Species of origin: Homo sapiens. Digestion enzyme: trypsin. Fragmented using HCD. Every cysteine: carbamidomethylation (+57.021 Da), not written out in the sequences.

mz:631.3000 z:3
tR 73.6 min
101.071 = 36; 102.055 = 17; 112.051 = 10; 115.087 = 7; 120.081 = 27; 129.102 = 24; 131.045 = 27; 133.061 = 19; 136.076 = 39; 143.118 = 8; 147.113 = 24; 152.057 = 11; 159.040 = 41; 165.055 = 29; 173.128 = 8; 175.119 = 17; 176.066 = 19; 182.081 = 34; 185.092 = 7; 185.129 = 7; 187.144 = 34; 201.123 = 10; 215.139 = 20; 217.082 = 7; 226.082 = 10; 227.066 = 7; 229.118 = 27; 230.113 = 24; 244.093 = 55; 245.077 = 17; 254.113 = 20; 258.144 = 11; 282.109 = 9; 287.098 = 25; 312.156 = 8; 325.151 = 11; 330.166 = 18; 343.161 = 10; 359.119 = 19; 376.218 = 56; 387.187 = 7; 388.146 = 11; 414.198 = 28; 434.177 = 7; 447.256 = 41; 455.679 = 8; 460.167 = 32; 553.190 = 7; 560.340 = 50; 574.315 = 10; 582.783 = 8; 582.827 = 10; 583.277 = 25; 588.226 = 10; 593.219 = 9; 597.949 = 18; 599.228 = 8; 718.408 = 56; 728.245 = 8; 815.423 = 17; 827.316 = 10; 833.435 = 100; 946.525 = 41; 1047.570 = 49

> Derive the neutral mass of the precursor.
Subtract 1.00728 from the m/z and multiply the result by 3: 1890.878 Da.

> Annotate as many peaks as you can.
147.113 [y1]; 376.218 [y3]; 447.256 [y4]; 560.340 [y5]; 718.408 [y7]; 833.435 [y8]; 946.525 [y9]; 1047.570 [y10]; 159.040 [b1]; 287.098 [b2]; 388.146 [b3]; 129.102 [y1-H2O]; 258.144 [y2-NH3]; 815.423 [y8-H2O]; 728.245 [b6-H2O]; 827.316 [b7-H2O]; 131.045 [a1]; 173.128 [VT-CO internal]; 185.129 [AL internal]; 187.144 [TI-CO internal]; 201.123 [VT internal]; 215.139 [TI internal]; 217.082 [TD internal]; 229.118 [ID internal]; 230.113 [QT internal]; 244.093 [DQ internal]; 312.156 [TID-H2O internal]; 330.166 [TID internal]; 343.161 [DQV internal]; 359.119 [DDQ internal]; 387.187 [IDSA internal]; 460.167 [QTDD internal]; 101.071 [immonium Q]

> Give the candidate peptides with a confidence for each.
[Carbamyl]-DQTDDQVTIDSALATQK (confidence 99%)

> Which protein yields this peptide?
Isocitrate dehydrogenase [NADP], mitochondrial (IDH2, P48735), residues 90 to 106.